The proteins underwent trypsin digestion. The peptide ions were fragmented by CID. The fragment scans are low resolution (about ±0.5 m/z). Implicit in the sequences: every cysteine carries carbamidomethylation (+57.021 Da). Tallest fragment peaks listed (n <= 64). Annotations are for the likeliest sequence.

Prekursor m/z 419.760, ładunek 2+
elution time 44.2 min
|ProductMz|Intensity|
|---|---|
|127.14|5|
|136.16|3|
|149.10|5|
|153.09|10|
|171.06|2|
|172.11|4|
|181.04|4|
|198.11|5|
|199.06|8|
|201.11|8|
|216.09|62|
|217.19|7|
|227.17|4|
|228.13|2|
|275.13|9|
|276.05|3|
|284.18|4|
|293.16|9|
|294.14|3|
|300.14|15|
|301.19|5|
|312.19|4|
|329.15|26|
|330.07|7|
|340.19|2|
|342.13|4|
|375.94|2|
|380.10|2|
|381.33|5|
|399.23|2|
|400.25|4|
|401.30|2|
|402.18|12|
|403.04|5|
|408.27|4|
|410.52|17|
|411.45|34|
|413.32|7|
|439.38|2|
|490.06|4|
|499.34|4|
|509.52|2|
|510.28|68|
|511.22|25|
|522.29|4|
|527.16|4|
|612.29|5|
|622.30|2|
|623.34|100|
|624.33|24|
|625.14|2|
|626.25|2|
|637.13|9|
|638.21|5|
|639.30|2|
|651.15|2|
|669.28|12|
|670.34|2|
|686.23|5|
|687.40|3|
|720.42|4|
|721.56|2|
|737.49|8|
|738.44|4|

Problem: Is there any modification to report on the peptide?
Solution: Yes. Modification list: a heavy SILAC label on K7.

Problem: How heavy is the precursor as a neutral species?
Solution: (m/z − 1.00728) × 2 = 837.505 Da.

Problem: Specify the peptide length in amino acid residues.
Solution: Its length is 7 residues.

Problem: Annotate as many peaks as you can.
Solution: 153.09 (y(1)) | 300.14 (y(2)) | 413.32 (y(3)) | 510.28 (y(4)) | 623.34 (y(5)) | 737.49 (y(6)) | 216.09 (b(2)) | 329.15 (b(3)) | 136.16 (y(1)-NH3) | 720.42 (y(6)-NH3) | 198.11 (b(2)-H2O) | 199.06 (b(2)-NH3) | 408.27 (b(4)-H2O) | 522.29 (b(5)-NH3) | 669.28 (b(6)-NH3) | 410.52 (precursor-H2O^2) | 511.22 (y(4) isotope) | 624.33 (y(5) isotope) | 670.34 (b(6)-NH3 isotope) | 721.56 (y(6)-NH3 isotope) | 738.44 (y(6) isotope)

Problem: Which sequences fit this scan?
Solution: TNLPIFK[+6.0201] - 99%